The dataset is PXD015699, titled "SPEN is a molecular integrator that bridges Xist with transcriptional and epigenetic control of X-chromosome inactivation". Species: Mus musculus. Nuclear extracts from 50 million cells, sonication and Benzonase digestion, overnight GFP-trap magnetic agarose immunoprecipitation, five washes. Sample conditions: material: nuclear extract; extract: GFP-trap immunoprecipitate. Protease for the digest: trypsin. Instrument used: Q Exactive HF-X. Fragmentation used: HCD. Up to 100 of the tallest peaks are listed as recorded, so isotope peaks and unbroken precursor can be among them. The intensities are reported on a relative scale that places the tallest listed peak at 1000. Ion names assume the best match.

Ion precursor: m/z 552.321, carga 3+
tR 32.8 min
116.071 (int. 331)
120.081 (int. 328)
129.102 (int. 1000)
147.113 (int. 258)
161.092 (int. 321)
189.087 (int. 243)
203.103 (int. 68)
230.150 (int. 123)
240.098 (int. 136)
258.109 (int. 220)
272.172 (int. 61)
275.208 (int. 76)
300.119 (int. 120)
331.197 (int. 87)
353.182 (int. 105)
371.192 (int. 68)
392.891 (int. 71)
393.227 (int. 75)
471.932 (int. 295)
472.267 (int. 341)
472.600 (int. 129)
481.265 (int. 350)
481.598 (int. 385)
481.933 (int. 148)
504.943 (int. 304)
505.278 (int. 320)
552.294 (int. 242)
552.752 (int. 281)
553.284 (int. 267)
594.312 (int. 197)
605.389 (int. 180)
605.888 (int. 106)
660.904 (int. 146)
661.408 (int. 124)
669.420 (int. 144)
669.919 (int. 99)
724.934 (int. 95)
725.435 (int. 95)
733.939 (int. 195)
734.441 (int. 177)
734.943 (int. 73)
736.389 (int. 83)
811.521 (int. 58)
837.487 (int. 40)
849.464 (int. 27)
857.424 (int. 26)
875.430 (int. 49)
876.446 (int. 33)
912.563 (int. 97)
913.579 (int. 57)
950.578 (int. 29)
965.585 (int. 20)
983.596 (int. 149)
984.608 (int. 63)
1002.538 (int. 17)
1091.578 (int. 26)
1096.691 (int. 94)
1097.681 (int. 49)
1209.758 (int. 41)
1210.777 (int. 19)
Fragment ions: y1 147.113, y2 275.208, y7 811.521, y8 912.563, y9 983.596, y10 1096.691, y11 1209.758, y11++ 605.389, y12++ 669.420, y13++ 733.939, b2 189.087, y1-H2O 129.102, y9-H2O 965.585, y12-NH3++ 660.904, y13-H2O++ 724.934, b3-H2O 300.119, a2 161.092, int. EQI-H2O 353.182, int. EQI 371.192, y11++ isotope 605.888, y12-NH3++ isotope 661.408, y12++ isotope 669.919, y13-H2O++ isotope 725.435, y13++ isotope 734.441, y13++ 2nd isotope 734.943, y9 isotope 984.608
Candidate: STEQILATLKGHTKK
Probability correct: 99%
Competing matches: none found
PTMs: none | Calculated monoisotopic mass: 1653.9414 Da | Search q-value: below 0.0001 | Taxon: Mus musculus | Order not fixed by the main ion series: S1-T2, L9-T13